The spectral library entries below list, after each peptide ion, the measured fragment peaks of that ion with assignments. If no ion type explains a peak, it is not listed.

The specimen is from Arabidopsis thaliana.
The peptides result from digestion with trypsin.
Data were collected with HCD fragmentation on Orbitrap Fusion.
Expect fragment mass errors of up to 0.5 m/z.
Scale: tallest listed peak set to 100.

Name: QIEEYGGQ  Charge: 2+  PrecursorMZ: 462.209
    204.03   81 (y2)
    214.16   69 (a2)
    224.13   47 (b2-H2O)
    243.03   43 (y3-H2O)
    261.07   42 (y3)
    353.16   40 (b3-H2O)
    354.14   49 (b3-NH3)
    355.21   13 (b3-NH3 M+1)
    371.26   28 (b3)
    424.08   16 (y4)
    482.24   100 (b4-H2O)
    500.22   74 (b4)
    501.27   21 (b4 M+1)
    702.38   27 (b6-H2O)
    777.28   14 (b7)
Assignment confidence: secure